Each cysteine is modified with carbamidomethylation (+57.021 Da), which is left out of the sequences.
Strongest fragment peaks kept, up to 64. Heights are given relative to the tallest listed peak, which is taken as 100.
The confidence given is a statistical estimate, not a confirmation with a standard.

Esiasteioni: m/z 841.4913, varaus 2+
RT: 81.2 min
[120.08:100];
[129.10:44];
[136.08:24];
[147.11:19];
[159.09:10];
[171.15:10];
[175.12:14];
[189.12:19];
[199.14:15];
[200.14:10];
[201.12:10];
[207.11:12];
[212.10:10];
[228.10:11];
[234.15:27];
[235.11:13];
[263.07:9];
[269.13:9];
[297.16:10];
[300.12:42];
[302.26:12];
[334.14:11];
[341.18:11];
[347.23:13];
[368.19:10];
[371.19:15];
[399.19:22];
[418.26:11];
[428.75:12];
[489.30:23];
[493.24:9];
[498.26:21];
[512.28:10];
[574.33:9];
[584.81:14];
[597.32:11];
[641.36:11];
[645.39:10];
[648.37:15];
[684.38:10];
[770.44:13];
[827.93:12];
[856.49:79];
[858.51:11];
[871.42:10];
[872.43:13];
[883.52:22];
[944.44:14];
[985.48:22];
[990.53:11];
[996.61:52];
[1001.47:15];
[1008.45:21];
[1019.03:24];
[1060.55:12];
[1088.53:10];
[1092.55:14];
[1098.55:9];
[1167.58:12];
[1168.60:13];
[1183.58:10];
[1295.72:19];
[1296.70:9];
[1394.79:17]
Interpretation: AKTAGVEIILPSDVVVA
Certainty: 90%
PTMs: none
Calculated mass: 1680.9662 Da
Share of listed intensity explained: 15%
Bond coverage: 7 of 16
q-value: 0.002
Protein's organism: Ectocarpus siliculosus
Peptide ends: one end was not made by the enzyme
Assigned peaks: y2 +VA = 189.12; b2 +AK = 200.14; b8 = 770.44; b9 +I = 883.52; b10 +L = 996.61; b13 +PSD = 1295.72; b13++ = 648.37; b14 +V = 1394.79

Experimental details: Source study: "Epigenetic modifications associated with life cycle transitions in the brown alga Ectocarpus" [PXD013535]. Species sampled: Ectocarpus siliculosus. The sample: strain: Ec32; material: histones from isolated nuclei; extract: acid-extracted histones, SDS-PAGE gel band, protease digest. The proteins were cleaved with trypsin. Acquisition: HCD on Q Exactive HF-X.